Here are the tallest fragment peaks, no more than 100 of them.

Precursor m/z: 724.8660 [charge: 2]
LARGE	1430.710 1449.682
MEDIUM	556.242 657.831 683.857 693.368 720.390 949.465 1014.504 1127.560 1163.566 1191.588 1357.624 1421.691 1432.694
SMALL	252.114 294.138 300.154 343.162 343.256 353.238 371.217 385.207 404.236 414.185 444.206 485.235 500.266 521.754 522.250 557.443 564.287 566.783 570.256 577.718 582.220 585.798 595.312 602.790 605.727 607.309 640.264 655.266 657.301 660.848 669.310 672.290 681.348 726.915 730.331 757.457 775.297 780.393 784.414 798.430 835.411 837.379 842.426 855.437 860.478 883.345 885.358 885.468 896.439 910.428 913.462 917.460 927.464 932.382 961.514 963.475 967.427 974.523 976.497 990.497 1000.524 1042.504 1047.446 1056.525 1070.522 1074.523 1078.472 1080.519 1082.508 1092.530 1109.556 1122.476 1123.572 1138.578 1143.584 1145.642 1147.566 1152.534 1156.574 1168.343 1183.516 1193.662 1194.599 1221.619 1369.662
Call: EKLENDIAEIM(ox)K
Estimated confidence: 90%
PTMs: oxidation on M11
Monoisotopic mass: 1447.7228 Da
Mass error: -3.7 ppm
Matched intensity: 11%
Bonds covered: 7 of 11
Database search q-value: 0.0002
Protein match: CAP-Gly domain-containing linker protein 1 (CLIP1, P30622)
Species: Homo sapiens
Observed mass: 1447.717 Da
Fragment ions:
mz,ion
500.266,b4
521.754,b9^2
607.309,y5
720.390,y6
835.411,y7
842.426,b7
885.468,a8
896.439,b8-17
913.462,b8
949.465,y8
1014.504,a9
1042.504,b9
1138.578,b10-17
1191.588,y10

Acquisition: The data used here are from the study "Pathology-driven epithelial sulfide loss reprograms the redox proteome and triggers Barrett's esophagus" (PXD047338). Taxon: Homo sapiens. The sample: material: esophageal biopsy. For digestion, trypsin was used. Instrument of acquisition: timsTOF Pro 2.